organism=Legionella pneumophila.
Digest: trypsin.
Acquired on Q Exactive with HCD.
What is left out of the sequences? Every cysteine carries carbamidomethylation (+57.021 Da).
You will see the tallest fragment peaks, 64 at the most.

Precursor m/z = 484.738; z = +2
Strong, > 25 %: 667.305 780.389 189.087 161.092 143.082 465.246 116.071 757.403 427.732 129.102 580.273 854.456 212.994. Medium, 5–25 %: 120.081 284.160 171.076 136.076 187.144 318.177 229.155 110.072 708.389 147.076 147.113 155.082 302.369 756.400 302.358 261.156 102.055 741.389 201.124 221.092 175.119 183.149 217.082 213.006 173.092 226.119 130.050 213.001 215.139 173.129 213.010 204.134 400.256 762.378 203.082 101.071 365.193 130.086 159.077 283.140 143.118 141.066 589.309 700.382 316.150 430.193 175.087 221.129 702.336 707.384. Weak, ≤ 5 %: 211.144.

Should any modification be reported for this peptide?
The answer is no.

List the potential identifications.
* STLSDFGNK: very strong

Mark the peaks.
147.113: y1+ +K | 261.156: y2+ +N | 318.177: y3+ +G | 465.246: y4+ +F | 580.273: y5+ +D | 667.305: y6+ +S | 780.389: y7+ +L | 189.087: b2+ +ST | 129.102: y1-H2O+ | 130.086: y1-NH3+ | 762.378: y7-H2O+ | 171.076: b2-H2O+ | 284.160: b3-H2O+ | 161.092: a2+ | 173.129: LS-CO internal | 187.144: TL-CO internal | 201.124: LS internal | 215.139: TL internal | 316.150: LSD internal | 120.081: imm. F

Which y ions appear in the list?
y1, y2, y3, y4, y5, y6 and y7.